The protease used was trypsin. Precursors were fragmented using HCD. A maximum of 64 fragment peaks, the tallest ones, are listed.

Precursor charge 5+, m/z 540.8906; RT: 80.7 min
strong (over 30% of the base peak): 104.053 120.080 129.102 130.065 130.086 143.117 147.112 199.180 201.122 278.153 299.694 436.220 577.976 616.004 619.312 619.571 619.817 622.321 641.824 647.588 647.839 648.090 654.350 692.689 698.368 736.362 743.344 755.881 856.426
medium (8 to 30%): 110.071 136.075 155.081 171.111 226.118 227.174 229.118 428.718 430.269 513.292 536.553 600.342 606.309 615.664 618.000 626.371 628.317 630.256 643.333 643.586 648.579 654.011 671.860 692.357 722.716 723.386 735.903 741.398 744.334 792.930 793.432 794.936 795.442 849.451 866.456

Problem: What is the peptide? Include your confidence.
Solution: LIRGWDDLFNKVKEHINSVSAMK - 99%

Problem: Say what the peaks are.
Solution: 147.112 y1+; 278.153 y2+; 436.220 y4+; 622.321 y6+; 736.362 y7+; 849.451 y8+; 671.860 y12++; 735.903 y13++; 792.930 y14++; 866.456 y15++; 577.976 y15+++; 615.664 y16+++; 654.011 y17+++; 692.357 y18+++; 227.174 b2+; 626.371 b5+; 741.398 b6+; 856.426 b7+; 428.718 b7++; 793.432 b13++; 618.000 b15+++; 722.716 b18+++; 129.102 y1-H2O+; 130.086 y1-NH3+; 723.386 b6-H2O+; 199.180 a2+; 201.122 DL-CO internal; 229.118 DL internal; 513.292 IRGW internal; 104.053 imm M; 110.071 imm H; 120.080 imm F; 616.004 y16+++ iso1; 654.350 y17+++ iso1; 692.689 y18+++ iso1

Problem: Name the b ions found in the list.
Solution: b2, b5, b6, b7, b13, b15 and b18.

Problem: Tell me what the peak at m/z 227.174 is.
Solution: m/z 227.174 is due to b2+, that is, the first 2 residues (LI), charge 1+.